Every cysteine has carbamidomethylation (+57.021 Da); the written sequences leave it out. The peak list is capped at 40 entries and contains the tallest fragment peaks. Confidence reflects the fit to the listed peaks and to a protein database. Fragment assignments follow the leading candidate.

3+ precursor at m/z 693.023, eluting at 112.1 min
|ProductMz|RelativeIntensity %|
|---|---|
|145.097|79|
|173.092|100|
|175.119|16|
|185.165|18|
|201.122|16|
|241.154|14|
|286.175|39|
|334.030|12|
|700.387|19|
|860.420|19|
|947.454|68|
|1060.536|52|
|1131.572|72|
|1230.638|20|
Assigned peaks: y1 = 175.119, y6 = 700.387, y7 = 860.420, y8 = 947.454, y9 = 1060.536, y10 = 1131.572, y11 = 1230.638, b2 = 173.092, b3 = 286.175, a2 = 145.097, int. LS = 201.122
Interpretation: TALVEEGFVALSCGAFHIR
Certainty: very strong
Mods: only the fixed ones
Molecular formula: C93H145N25O27S
Theoretical neutral mass: 2076.0462 Da
Backbone bonds with an ion: 9 of 18
Source protein: Argininosuccinate synthase (argG, A0ACD4B6H0)
Position in protein: 75-93
Residues the ladder does not order: T1-A2, V4-F8, G14-I18

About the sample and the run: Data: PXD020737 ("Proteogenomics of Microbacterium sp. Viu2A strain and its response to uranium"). This sample is of Microbacterium sp. origin. Recorded for this sample: strain: Viu2A. For digestion, trypsin was used. Measured on Q Exactive HF.